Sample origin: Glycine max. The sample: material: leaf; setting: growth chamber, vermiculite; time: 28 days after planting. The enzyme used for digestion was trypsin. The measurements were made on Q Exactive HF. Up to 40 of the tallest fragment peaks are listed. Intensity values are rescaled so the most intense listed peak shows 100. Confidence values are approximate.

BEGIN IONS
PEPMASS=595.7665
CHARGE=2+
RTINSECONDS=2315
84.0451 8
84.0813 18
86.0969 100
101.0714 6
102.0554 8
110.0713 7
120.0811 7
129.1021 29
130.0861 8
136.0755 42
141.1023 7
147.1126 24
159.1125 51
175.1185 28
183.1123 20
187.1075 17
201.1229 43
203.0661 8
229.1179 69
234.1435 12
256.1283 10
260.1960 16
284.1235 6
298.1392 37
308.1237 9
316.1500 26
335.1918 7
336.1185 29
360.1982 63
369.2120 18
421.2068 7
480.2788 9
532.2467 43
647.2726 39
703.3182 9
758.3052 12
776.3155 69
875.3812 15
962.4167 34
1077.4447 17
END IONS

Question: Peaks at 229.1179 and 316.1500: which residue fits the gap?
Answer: Difference 87.0321, in line with serine (S) (residue mass 87.0320).

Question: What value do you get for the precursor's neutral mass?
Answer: 1189.518 Da. Working: subtract the proton mass 1.00728 from the m/z, then multiply by 2.

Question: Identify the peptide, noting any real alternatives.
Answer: LDSVEDGDGQR
Match confidence: almost certain
Alternative assignments: none close

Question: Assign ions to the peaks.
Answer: 86.0969 is imm(L/I); 776.3155 is y7; 229.1179 is b2; 360.1982 is y3; 159.1125 is int. SV-28; 201.1229 is a2; 532.2467 is y5; 647.2726 is y6; 298.1392 is b3-18; 962.4167 is y9; 175.1185 is y1; 316.1500 is b3; 187.1075 is int. SV; 1077.4447 is y10; 875.3812 is y8; 758.3052 is y7-18; 84.0451 is imm(E-18); 102.0554 is imm(E); 203.0661 is int. DS; 101.0714 is imm(Q)

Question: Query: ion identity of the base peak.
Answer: The m/z 86.0969 peak is imm(L/I), meaning the immonium ion of leucine or isoleucine.